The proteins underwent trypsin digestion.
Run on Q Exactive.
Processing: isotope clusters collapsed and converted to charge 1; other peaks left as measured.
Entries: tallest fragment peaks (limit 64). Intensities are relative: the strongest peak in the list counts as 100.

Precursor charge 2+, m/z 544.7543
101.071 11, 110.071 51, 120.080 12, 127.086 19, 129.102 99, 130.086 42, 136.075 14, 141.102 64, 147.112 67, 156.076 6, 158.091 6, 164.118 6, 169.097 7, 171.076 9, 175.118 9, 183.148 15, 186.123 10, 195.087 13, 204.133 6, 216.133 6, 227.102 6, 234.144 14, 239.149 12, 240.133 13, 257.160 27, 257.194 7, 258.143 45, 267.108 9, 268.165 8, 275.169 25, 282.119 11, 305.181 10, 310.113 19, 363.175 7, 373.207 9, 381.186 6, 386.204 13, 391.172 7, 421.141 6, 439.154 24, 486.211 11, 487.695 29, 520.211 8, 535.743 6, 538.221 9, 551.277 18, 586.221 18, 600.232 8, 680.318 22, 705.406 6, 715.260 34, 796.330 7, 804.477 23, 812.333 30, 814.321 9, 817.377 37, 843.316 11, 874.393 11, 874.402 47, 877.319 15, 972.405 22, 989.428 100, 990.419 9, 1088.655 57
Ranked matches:
- VN(+0.98)GHEFEQK (0.99)
Modified residues: deamidation on N2; Theoretical neutral mass: 1087.4934 Da; Mass error: +0.6 ppm; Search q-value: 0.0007; Precursor neutral mass: 1087.494 Da
Ion assignments: 101.071 [immonium Q]; 110.071 [immonium H]; 120.080 [immonium F]; 129.102 [y(1)-H2O]; 130.086 [y(1)-NH3]; 147.112 [y(1)]; 195.087 [GH internal]; 257.160 [y(2)-H2O]; 258.143 [y(2)-NH3]; 267.108 [HE internal]; 275.169 [y(2)]; 310.113 [N(+0.98)GH internal]; 386.204 [y(3)-H2O]; 391.172 [b(4)-H2O]; 439.154 [N(+0.98)GHE internal]; 486.211 [y(8)-H2O++]; 520.211 [b(5)-H2O]; 535.743 [p-H2O++]; 538.221 [b(5)]; 551.277 [y(4)]; 680.318 [y(5)]; 796.330 [b(7)-H2O]; 814.321 [b(7)]; 817.377 [y(6)]; 874.402 [y(7)]; 972.405 [y(8)-NH3]; 989.428 [y(8)]